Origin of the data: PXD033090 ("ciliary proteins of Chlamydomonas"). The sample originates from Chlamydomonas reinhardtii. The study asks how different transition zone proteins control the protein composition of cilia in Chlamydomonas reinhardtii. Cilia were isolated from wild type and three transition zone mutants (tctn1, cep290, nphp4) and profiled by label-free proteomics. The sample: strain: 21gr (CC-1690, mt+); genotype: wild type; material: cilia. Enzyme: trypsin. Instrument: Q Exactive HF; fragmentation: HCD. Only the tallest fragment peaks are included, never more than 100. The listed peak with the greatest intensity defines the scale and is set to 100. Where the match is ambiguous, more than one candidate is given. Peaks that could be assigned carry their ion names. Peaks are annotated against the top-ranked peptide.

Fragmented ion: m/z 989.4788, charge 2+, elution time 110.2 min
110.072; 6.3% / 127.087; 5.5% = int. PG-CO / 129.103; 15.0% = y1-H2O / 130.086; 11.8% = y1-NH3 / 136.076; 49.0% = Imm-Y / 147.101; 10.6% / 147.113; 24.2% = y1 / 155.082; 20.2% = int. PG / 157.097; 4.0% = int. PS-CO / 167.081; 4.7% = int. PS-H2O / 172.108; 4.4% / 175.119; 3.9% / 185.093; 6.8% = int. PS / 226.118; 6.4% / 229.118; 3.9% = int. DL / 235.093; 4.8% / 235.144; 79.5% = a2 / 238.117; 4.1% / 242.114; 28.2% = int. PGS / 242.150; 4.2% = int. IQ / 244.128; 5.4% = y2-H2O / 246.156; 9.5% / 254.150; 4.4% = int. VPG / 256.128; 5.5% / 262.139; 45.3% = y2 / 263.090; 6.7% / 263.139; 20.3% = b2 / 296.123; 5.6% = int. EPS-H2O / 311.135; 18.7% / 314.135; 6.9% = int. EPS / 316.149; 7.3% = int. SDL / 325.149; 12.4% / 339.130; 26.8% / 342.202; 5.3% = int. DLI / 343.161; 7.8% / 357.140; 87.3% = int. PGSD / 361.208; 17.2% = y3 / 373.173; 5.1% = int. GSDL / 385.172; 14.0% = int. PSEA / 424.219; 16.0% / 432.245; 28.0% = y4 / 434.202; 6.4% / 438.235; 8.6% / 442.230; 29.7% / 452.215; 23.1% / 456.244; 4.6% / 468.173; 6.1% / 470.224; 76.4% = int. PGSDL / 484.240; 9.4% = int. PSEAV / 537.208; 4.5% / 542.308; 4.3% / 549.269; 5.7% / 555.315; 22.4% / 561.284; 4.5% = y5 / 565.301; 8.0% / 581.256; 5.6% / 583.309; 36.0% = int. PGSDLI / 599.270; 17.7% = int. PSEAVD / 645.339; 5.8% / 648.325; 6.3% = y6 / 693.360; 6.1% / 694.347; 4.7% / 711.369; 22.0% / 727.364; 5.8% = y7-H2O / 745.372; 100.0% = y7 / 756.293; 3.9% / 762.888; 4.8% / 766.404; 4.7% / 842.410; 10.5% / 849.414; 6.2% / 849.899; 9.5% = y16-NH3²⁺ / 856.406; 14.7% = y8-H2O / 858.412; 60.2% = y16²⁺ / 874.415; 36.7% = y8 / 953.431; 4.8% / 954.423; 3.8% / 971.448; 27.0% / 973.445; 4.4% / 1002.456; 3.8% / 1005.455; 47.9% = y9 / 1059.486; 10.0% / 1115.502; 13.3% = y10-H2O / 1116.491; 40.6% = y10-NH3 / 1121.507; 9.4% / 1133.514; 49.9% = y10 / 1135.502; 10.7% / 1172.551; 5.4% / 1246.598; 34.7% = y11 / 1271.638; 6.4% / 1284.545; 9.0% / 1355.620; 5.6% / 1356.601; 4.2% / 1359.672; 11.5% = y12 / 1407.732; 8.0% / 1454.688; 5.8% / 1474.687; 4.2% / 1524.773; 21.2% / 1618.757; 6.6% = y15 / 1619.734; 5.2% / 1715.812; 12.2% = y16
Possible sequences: {"YVPGSDLIQMEPSEAVDK": "99%"}
Modified residues: none
Calculated mass: 1976.9401 Da
Share of listed intensity explained: 69%
Cleavages seen: 14 of 17